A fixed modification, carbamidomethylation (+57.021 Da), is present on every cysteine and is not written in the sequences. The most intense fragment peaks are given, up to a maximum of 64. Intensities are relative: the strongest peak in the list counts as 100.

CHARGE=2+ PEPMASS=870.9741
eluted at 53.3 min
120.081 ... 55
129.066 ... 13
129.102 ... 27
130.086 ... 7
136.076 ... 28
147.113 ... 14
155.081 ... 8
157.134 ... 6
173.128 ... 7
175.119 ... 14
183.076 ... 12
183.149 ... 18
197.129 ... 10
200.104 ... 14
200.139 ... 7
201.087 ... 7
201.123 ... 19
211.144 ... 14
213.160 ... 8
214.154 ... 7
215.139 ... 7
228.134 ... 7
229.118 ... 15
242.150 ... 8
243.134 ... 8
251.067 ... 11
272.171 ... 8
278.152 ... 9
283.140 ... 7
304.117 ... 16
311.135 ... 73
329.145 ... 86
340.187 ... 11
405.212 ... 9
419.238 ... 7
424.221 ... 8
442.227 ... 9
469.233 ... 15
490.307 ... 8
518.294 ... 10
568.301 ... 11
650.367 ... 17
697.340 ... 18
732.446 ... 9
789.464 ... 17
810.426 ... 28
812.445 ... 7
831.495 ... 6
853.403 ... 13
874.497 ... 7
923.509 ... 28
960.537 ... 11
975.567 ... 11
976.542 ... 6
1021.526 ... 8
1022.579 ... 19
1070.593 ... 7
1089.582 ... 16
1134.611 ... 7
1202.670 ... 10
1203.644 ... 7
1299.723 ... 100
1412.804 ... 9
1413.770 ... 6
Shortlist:
1. EAQLPLEEVELLVMK - firm
Modified residues: none | Formula: C78H133N17O25S | Calculated mass: 1739.9379 Da | Precursor error: -2.5 ppm | Matched intensity: 60% | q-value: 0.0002 | From protein: 26S proteasome non-ATPase regulatory subunit 13 (pdam_00002710, A0A3M6TT67) | Position in protein: 299-313 | Precursor neutral mass: 1739.934 Da
Peak identities: y1-H2O 129.102 | y1-NH3 130.086 | y1 147.113 | b2-H2O 183.076 | int LP-CO 183.149 | int AQ 200.104 | b2 201.087 | int EV-CO 201.123 | int LP 211.144 | int LV 213.160 | int QL-CO 214.154 | int LE-CO 215.139 | int EV 229.118 | int QL 242.150 | int LE 243.134 | y2 278.152 | b3-H2O 311.135 | b3 329.145 | int PLE 340.187 | b4-H2O 424.221 | b4 442.227 | int PLEE 469.233 | y4 490.307 | int PLEEV 568.301 | y11++ 650.367 | int PLEEVE 697.340 | y7 831.495 | y8 960.537 | y9 1089.582 | y10 1202.670 | y11 1299.723 | y12 1412.804

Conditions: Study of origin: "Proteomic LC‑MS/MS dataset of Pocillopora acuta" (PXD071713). Species sampled: Pocillopora acuta. Proteolysis was carried out with trypsin. Instrument and fragmentation method: Q Exactive HF, HCD.